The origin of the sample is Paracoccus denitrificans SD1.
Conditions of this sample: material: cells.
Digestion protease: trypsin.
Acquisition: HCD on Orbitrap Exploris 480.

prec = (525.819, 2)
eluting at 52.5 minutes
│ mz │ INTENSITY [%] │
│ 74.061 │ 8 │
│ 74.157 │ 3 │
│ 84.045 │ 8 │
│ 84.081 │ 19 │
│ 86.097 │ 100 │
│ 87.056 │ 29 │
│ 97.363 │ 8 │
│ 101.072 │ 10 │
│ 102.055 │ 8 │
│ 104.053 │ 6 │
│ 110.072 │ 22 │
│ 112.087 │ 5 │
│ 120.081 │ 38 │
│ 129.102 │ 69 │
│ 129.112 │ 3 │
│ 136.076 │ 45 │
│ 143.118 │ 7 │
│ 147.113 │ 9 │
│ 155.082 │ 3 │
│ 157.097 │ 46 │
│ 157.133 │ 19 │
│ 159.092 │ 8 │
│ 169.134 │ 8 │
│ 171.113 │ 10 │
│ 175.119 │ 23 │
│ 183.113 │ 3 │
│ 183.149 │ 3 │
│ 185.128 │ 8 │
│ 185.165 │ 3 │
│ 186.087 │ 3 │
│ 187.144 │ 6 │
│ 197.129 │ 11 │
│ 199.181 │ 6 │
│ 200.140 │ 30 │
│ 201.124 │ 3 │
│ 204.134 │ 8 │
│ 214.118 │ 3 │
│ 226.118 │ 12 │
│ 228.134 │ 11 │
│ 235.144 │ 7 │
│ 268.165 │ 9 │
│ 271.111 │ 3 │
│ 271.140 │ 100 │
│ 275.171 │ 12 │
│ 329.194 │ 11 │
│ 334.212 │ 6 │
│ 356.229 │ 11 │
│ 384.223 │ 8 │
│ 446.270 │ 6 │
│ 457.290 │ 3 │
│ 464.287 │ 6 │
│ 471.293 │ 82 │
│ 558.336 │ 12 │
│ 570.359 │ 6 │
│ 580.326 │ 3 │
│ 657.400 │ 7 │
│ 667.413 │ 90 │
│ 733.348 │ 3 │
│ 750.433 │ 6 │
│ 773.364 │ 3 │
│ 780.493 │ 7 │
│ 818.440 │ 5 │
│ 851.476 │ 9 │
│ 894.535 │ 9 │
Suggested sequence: GVNLPVPVAGK, confident
Mods: none
Elemental formula: C48H83N13O13
Intensity explained: 67%
Bond coverage: 8 of 10
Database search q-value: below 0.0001
Source protein: Penicillin-binding protein 1A (Pden_1816, A1B319)
Position in protein: 677-687
Measured neutral mass: 1049.623 Da
Residues the ladder does not order: G1-V2, P7-V8
Fragment ions:
84.081  imm K-NH3
86.097  imm L/I
87.056  imm N
129.102  a2
143.118  internal VA-CO
147.113  y1
157.097  b2
169.134  internal PV-CO
171.113  internal VA
197.129  internal PV
200.140  internal NL-CO
204.134  y2
214.118  internal VN
228.134  internal NL
268.165  internal PVA
271.140  b3
275.171  y3
334.212  y7++
356.229  y4-H2O
384.223  b4
464.287  internal PVPVA
471.293  y5
570.359  y6
667.413  y7
780.493  y8
894.535  y9